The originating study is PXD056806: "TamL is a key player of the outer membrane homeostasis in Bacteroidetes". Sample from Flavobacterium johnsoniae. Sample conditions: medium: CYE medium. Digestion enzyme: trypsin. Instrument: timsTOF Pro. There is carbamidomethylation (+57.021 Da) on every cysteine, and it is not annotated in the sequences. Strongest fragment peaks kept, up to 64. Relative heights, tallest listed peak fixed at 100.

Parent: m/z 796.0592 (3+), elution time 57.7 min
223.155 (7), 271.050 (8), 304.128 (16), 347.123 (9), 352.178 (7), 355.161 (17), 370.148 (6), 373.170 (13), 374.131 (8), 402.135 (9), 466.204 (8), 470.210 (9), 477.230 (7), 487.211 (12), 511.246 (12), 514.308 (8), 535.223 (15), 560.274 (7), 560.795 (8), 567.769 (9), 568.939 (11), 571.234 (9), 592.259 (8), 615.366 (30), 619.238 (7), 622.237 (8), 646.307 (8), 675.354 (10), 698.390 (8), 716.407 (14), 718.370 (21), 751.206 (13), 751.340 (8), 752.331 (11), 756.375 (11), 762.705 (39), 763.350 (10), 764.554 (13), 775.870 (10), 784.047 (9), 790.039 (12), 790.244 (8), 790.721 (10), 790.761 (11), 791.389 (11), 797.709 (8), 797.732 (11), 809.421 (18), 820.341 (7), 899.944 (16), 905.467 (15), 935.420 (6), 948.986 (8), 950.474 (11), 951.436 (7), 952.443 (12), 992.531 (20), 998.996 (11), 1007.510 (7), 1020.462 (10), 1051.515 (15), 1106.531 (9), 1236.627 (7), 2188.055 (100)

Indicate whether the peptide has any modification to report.
Nope.

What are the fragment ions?
355.161 b4-H2O, 373.170 b4, 487.211 b5, 514.308 y4, 560.795 y9 2+, 571.234 b6-NH3, 615.366 y5, 698.390 y6-H2O, 716.407 y6, 718.370 y12 2+, 751.340 b7, 790.039 precursor-H2O 3+, 809.421 y14-H2O 2+, 820.341 b8-H2O, 899.944 y15 2+, 950.474 y16 2+, 951.436 b9, 998.996 y17-NH3 2+, 1007.510 y17 2+, 1020.462 b10-H2O, 1106.531 b20 2+, 2188.055 y19

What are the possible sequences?
TPSSNTYSISIDEFQTTKPNR
Estimated confidence: very high
Other candidates: none in contention

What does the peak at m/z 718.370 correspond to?
The signal at m/z 718.370 corresponds to y12 2+, namely the last 12 residues (SIDEFQTTKPNR), charge 2+.

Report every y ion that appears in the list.
y4, y5, y6, y9, y12, y15, y16, y17 and y19.

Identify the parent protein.
Kelch repeat-containing protein (Fjoh_1953, A5FII9), residues 426 to 446.